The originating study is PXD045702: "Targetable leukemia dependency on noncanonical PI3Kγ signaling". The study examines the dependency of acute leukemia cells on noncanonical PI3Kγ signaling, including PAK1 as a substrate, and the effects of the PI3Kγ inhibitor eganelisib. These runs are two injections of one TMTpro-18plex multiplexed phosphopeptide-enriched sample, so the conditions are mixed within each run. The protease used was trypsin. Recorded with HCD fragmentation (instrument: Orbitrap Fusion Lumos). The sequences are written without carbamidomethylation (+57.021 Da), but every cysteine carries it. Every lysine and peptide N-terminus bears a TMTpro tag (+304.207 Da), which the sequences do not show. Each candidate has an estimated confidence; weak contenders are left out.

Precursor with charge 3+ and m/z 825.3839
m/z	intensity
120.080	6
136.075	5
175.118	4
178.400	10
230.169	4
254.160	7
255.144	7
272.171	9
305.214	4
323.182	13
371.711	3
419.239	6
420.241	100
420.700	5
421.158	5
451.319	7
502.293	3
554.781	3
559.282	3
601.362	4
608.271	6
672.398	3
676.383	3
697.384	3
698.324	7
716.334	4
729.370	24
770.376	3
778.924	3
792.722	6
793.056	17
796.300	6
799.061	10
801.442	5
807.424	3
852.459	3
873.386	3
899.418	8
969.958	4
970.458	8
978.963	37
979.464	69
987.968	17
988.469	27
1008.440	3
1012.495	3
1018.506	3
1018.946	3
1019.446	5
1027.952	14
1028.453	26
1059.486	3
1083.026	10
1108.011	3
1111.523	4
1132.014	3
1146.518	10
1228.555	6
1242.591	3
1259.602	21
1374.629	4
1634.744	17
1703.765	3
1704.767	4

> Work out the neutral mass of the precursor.
2473.130 Da, calculated as (m/z − 1.00728) × 3.

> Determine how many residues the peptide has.
A total of 17 residues.

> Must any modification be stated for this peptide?
Yes. Reportable: phosphorylation on S4.

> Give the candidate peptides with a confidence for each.
1. DPRS(ph)PYDISNTDYFFPR [0.99]

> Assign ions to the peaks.
120.080: imm. F, 136.075: imm. Y, 175.118: y1, 254.160: y2-H2O, 255.144: y2-NH3, 272.171: y2, 305.214: tag ion, 371.711: b4-H3PO4^2+, 419.239: y3, 420.241: b1, 420.700: b4^2+, 421.158: internal PRS(ph), 559.282: b7-H3PO4^2+, 608.271: b7^2+, 729.370: y5, 792.722: precursor-H3PO4^3+, 796.300: internal PRS(ph)PYD, 873.386: b12^2+, 978.963: y16-H3PO4^2+, 979.464: b14-H3PO4^2+, 1018.946: y16-H2O^2+, 1019.446: b14-H2O^2+, 1027.952: y16^2+, 1028.453: b14^2+, 1059.486: y8, 1146.518: y9, 1259.602: y10, 1374.629: y11, 1634.744: y13, 1703.765: y14-H3PO4, 1704.767: y14-H3PO4 isotope

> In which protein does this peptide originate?
Interleukin-6 receptor subunit alpha (IL6R, P08887), residues 452 to 468.